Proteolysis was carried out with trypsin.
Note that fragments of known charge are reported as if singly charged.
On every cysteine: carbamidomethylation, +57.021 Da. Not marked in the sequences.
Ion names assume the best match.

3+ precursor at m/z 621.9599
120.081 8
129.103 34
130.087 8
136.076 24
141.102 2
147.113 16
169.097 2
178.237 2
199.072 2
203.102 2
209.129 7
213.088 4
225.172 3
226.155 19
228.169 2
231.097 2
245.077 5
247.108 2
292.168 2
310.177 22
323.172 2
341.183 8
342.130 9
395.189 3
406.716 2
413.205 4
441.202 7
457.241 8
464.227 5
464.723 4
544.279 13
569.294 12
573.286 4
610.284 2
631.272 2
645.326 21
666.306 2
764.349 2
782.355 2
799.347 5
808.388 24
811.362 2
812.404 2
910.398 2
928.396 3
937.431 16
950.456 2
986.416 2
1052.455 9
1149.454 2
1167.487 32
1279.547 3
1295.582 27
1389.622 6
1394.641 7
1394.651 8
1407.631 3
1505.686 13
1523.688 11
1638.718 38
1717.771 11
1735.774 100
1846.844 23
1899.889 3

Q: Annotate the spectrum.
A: 120.081 Imm-F, 129.103 y1-H2O, 130.087 y1-NH3, 136.076 Imm-Y, 147.113 y1, 209.129 b2-NH3, 213.088 internal PN[+0.9840], 226.155 b2, 228.169 internal VK, 245.077 internal N[+0.9840]E, 292.168 y2-H2O, 310.177 y2, 323.172 b3-H2O, 341.183 b3, 342.130 internal PN[+0.9840]E, 406.716 b7^2+, 441.202 internal PN[+0.9840]EV, 457.241 y3, 464.227 b8^2+, 544.279 y4, 569.294 b5, 610.284 b10^2+, 645.326 y5, 808.388 y6, 937.431 y7, 1052.455 y8, 1167.487 y9, 1295.582 y10, 1389.622 b12-H2O, 1394.651 y11, 1407.631 b12, 1505.686 y12-H2O, 1523.688 y12, 1638.718 y13, 1717.771 b14, 1735.774 y14

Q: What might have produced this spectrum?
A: KPN[+0.9840]EVKDDEYTSFYK (confidence 99%)

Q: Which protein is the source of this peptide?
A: Endoplasmin (LOC113506484, A0A7E5WWA9, Trichoplusia ni), residues 344 to 358.

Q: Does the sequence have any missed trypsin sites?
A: Number missed: 1, directly after K6.

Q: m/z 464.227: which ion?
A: The peak at m/z 464.227 belongs to b8^2+, i.e. the first 8 residues (KPNEVKDD), charge 2+.